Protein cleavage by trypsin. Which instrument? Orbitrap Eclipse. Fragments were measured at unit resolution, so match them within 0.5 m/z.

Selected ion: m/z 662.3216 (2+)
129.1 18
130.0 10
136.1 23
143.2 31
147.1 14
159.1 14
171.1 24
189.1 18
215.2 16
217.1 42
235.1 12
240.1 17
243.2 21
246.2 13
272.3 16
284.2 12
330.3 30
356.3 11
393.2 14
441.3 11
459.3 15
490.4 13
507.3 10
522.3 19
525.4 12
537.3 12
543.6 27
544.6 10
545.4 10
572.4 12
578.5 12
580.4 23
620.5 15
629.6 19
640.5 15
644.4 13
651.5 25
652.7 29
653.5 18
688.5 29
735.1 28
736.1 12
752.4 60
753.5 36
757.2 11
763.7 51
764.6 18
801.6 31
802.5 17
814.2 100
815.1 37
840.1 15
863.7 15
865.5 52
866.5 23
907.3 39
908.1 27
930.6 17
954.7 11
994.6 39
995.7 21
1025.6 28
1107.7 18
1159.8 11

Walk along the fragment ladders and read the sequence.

Neutral mass 1322.629 Da (precursor m/z 662.3216, 2+).

y ladder as read from the C-terminus, with water plus a proton (19.018) as the base:
y1 147.1: +128.1 = K/Q
y2 246.2: +99.1 = V
y3 393.2: +147.0 = perhaps F, or M(+15.99)
y4 522.3: +129.1 = E
y5 651.5: +129.2 = E
y6 752.4: +100.9 = T
y7 865.5: +113.1 = L/I
y8 994.6: +129.1 = E
y9 1107.7: +113.1 = L/I
Last y ion to whole peptide (MH+): 215.9 = a gap that may be D + T, or E + S (this step gives no order)

b series from the N-terminal end, starting value H+ (1.007):
b2 217.1: +216.1 = a gap that may be D + T, or E + S (this step gives no order)
b3 330.3: +113.2 = L/I
b4 459.3: +129.0 = E
b5 572.4: +113.1 = L/I

Reading, N- to C-terminus: {216.1}LELTEE{147.0}V(K/Q) (unresolved stretches are given as masses). Leu and Ile weigh the same, so both are written L.

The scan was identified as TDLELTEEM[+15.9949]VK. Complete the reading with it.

- TD: calculated 216.075, observed 216.1
- M[+15.9949]: calculated 147.035, observed 147.0
Total: 1322.628 Da calculated, 1322.629 Da from the precursor.

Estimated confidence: 99%
Marked peaks: [(752.4, "y6+"), (865.5, "y7+"), (217.1, "b2+"), (994.6, "y8+"), (753.5, "y6+ iso1"), (330.3, "b3+"), (651.5, "y5+"), (866.5, "y7+ iso1"), (995.7, "y8+ iso1"), (522.3, "y4+"), (189.1, "a2+"), (1107.7, "y9+"), (459.3, "b4+"), (147.1, "y1+"), (393.2, "y3+"), (246.2, "y2+"), (572.4, "b5+"), (441.3, "b4-H2O+")]